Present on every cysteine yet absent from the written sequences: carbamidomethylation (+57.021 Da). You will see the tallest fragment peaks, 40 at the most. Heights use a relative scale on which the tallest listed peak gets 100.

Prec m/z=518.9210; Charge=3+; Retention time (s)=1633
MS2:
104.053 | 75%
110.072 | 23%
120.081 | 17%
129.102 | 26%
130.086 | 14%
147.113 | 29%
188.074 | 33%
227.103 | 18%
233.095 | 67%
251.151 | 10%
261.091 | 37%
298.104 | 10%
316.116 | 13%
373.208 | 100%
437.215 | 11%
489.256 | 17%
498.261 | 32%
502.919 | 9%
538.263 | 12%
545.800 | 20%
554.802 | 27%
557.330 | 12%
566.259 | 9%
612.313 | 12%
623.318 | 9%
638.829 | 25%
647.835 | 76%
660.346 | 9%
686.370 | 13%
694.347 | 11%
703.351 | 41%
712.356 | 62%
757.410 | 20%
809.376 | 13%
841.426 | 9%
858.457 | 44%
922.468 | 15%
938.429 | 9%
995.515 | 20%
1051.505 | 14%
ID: MEADIHTAEALPEK
P(correct): 99%
Not ruled out: none in contention
Mods: none
Chemical formula: C66H107N17O24S
Mass error: +1.0 ppm
Share of listed intensity explained: 84%
Bond coverage: 11 of 13
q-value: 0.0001
Residues whose order the peaks leave open: A10-L11, P12-E13
Peak annotations: M immonium (104.05), H immonium (110.07), y1-H2O (129.10), y1-NH3 (130.09), y1 (147.11), int(PE) (227.10), a2 (233.10), int(IH) (251.15), b2 (261.09), int(EAD-H2O) (298.10), int(EAD) (316.12), y3 (373.21), int(ADIH) (437.22), y9-H2O(2+) (489.26), y9(2+) (498.26), y10-H2O(2+) (545.80), y10(2+) (554.80), y5 (557.33), y11(2+) (612.31), y12-H2O(2+) (638.83), y12(2+) (647.84), y6 (686.37), y13-H2O(2+) (703.35), y13(2+) (712.36), y7 (757.41), y8-NH3 (841.43), y8 (858.46), y9 (995.52)

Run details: Instrument and fragmentation method: Orbitrap Fusion ETD, HCD. Sample: chemically synthesised peptides.